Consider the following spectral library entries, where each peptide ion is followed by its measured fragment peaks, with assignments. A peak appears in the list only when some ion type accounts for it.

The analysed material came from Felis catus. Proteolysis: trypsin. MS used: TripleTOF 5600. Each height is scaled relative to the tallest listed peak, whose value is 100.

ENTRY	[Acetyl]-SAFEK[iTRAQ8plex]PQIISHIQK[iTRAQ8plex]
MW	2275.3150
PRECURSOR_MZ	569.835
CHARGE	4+
mass/charge	norm. int.	assignment
451.3208	100	y(1)+
305.2129	90	tag ion
562.3430	75	y(2)-NH3+
339.2049	53	internal PQI
110.0734	52	Imm-H
579.3796	48	y(2)+
1367.8580	47	y(9)+
916.5353	37	y(5)+
183.0796	34	b(2)-H2O+
692.4498	25	y(3)+
348.1506	24	b(3)+
320.1654	21	a(3)+
201.0889	18	b(2)+
338.1825	17	internal ISH
684.4091	17	y(9)++
709.4269	16	internal FEK[iTRAQ8plex]
829.5252	15	y(4)+
452.2883	14	internal PQII
1142.7272	14	y(7)+
1029.6332	13	y(6)+
Match probability: 0.99

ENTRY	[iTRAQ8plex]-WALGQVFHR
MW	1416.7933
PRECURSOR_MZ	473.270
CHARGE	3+
mass/charge	norm. int.	assignment
562.3279	100	b(2)+
491.2946	98	b(1)+
110.0731	95	Imm-H
459.2479	79	y(3)+
175.1210	72	y(1)+
743.3903	61	y(6)+
558.3129	61	y(4)+
420.2366	50	y(7)-NH3++
285.1370	50	internal FH
159.0930	46	Imm-W
305.2119	45	tag ion
295.1524	39	y(2)-NH3+
186.0883	32	internal GQ
463.3058	32	a(1)+
534.3342	29	a(2)+
726.3684	29	y(6)-NH3+
312.1781	27	y(2)+
442.2180	23	y(3)-NH3+
158.0941	22	y(1)-NH3+
732.4213	17	b(4)+
675.4259	16	b(3)+
686.3741	15	y(5)+
Match probability: 0.99